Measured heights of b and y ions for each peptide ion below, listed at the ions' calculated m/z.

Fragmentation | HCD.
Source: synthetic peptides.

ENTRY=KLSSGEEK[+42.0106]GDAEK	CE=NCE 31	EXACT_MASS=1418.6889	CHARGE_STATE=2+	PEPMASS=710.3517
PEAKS
• 147.113; 18 (y1)
• 242.186; 18 (b2)
• 276.155; 7 (y2)
• 329.218; 6 (b3)
• 347.193; 22 (y3)
• 416.250; 4 (b4)
• 451.235; 1 (b8 2+)
• 462.219; 5 (y4)
• 519.241; 15 (y5)
• 537.259; 4 (b10 2+)
• 572.778; 1 (b11 2+)
• 602.314; 7 (b6)
• 646.304; 4 (y12 2+)
• 689.346; 13 (y6)
• 731.357; 6 (b7)
• 818.389; 12 (y7)
• 901.463; 6 (b8)
• 947.432; 6 (y8)
• 958.484; 3 (b9)
• 1004.453; 19 (y9)
• 1073.511; 22 (b10)
• 1091.485; 25 (y10)
• 1144.548; 10 (b11)
• 1178.517; 100 (y11)
• 1273.591; 19 (b12)
• 1291.601; 38 (y12)

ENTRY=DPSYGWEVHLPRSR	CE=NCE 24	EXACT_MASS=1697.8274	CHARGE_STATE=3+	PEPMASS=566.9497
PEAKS
• 213.087; 10 (b2)
• 300.119; 14 (b3)
• 314.698; 2 (y5 2+)
• 383.228; 3 (y6 2+)
• 432.762; 6 (y7 2+)
• 463.182; 3 (b4)
• 497.283; 9 (y8 2+)
• 520.204; 4 (b5)
• 590.323; 18 (y9 2+)
• 618.833; 100 (y10 2+)
• 700.365; 51 (y11 2+)
• 706.283; 2 (b6)
• 743.881; 56 (y12 2+)
• 792.408; 2 (y13 2+)

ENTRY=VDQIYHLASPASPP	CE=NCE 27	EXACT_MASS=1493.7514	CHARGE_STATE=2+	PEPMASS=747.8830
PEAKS
• 116.071; 7 (y1)
• 213.123; 100 (y2)
• 300.155; 8 (y3)
• 343.161; 2 (b3)
• 468.245; 6 (y5)
• 520.264; 1 (y10 2+)
• 641.825; 2 (b12 2+)
• 690.351; 4 (b13 2+)
• 756.367; 4 (b6)
• 869.452; 7 (b7)
• 940.489; 9 (b8)
• 1027.521; 18 (b9)
• 1195.611; 6 (b11)
• 1282.643; 26 (b12)

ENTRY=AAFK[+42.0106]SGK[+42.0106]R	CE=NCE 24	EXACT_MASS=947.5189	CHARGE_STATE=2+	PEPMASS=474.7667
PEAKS
• 143.081; 13 (b2)
• 175.119; 4 (y1)
• 290.150; 7 (b3)
• 330.195; 9 (y5 2+)
• 345.224; 2 (y2)
• 402.246; 17 (y3)
• 403.730; 100 (y6 2+)
• 439.248; 13 (y7 2+)
• 460.255; 10 (b4)
• 489.278; 70 (y4)
• 547.287; 2 (b5)
• 659.383; 35 (y5)
• 806.452; 27 (y6)

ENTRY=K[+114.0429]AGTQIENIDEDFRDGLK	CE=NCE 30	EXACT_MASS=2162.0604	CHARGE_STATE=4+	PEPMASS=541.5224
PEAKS
• 147.113; 15 (y1)
• 260.197; 2 (y2)
• 300.659; 7 (b5 2+)
• 314.182; 10 (b2)
• 317.218; 15 (y3)
• 368.211; 13 (y6 2+)
• 371.204; 8 (b3)
• 403.203; 1 (y10 3+)
• 425.725; 5 (y7 2+)
• 432.245; 2 (y4)
• 472.251; 13 (b4)
• 490.246; 18 (y8 2+)
• 535.285; 3 (b9 2+)
• 547.759; 58 (y9 2+)
• 588.346; 4 (y5)
• 600.310; 100 (b5)
• 604.301; 33 (y10 2+)
• 661.323; 94 (y11 2+)
• 713.394; 24 (b6)
• 725.844; 80 (y12 2+)
• 735.415; 15 (y6)
• 782.386; 25 (y13 2+)
• 842.437; 5 (b7)
• 850.442; 8 (y7)
• 956.480; 3 (b8)
• 979.484; 8 (y8)
• 1094.511; 26 (y9)
• 1207.595; 3 (y10)

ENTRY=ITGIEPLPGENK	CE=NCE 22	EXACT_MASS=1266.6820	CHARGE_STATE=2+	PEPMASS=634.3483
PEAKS
• 147.113; 2 (y1)
• 215.139; 59 (b2)
• 261.156; 9 (y2)
• 272.160; 26 (b3)
• 377.708; 5 (y7 2+)
• 385.245; 41 (b4)
• 442.230; 6 (y8 2+)
• 447.220; 3 (y4)
• 498.772; 2 (y9 2+)
• 514.287; 58 (b5)
• 527.282; 11 (y10 2+)
• 544.273; 58 (y5)
• 577.806; 37 (y11 2+)
• 611.340; 4 (b6)
• 657.357; 2 (y6)
• 724.424; 19 (b7)
• 754.409; 100 (y7)
• 883.452; 49 (y8)
• 996.536; 4 (y9)
• 1007.541; 2 (b10)
• 1053.557; 42 (y10)
• 1154.605; 6 (y11)

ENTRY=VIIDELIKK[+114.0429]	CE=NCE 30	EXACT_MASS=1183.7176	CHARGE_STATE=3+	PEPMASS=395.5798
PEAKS
• 213.160; 49 (b2)
• 261.156; 26 (y1)
• 389.251; 94 (y2)
• 502.335; 45 (y3)
• 615.419; 31 (y4)
• 744.461; 35 (y5)
• 859.488; 100 (y6)
• 972.572; 7 (y7)

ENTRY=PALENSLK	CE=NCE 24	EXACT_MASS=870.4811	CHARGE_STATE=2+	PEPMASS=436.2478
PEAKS
• 147.113; 15 (y1)
• 169.097; 47 (b2)
• 260.197; 3 (y2)
• 282.181; 8 (b3)
• 347.229; 3 (y3)
• 411.224; 6 (b4)
• 461.272; 11 (y4)
• 525.267; 3 (b5)
• 590.314; 24 (y5)
• 612.299; 7 (b6)
• 703.398; 100 (y6)
• 725.383; 3 (b7)
• 774.436; 95 (y7)

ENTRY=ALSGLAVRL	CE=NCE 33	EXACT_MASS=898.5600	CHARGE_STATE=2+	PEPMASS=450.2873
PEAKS
• 132.102; 2 (y1)
• 185.128; 18 (b2)
• 272.160; 2 (b3)
• 286.200; 1 (y5 2+)
• 288.203; 2 (y2)
• 329.182; 6 (b4)
• 387.271; 6 (y3)
• 458.309; 25 (y4)
• 571.393; 9 (y5)
• 628.414; 24 (y6)
• 715.446; 100 (y7)
• 828.530; 2 (y8)

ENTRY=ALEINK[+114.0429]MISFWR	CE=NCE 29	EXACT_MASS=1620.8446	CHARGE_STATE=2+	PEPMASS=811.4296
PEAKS
• 175.119; 26 (y1)
• 185.128; 61 (b2)
• 314.171; 71 (b3)
• 361.198; 22 (y2)
• 427.255; 12 (b4)
• 508.267; 29 (y3)
• 541.298; 14 (b5)
• 595.299; 100 (y4)
• 598.306; 21 (y8 2+)
• 654.848; 25 (y9 2+)
• 708.383; 50 (y5)
• 719.369; 15 (y10 2+)
• 775.911; 12 (y11 2+)
• 783.436; 12 (b6)
• 839.423; 97 (y6)
• 914.476; 12 (b7)
• 1027.560; 15 (b8)
• 1081.561; 40 (y7)
• 1195.604; 99 (y8)
• 1308.688; 36 (y9)
• 1437.731; 16 (y10)

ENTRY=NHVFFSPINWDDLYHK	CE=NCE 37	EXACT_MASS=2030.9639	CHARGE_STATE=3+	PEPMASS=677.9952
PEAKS
• 147.113; 9 (y1)
• 252.109; 100 (b2)
• 284.172; 55 (y2)
• 351.178; 94 (b3)
• 366.677; 3 (b6 2+)
• 415.203; 4 (b7 2+)
• 447.235; 21 (y3)
• 498.246; 41 (b4)
• 560.319; 13 (y4)
• 645.314; 21 (b5)
• 675.346; 13 (y5)
• 732.346; 43 (b6)
• 790.373; 18 (y6)
• 829.399; 2 (b7)
• 942.483; 3 (b8)
• 976.452; 12 (y7)
• 1090.495; 18 (y8)
• 1203.579; 2 (y9)
• 1300.632; 2 (y10)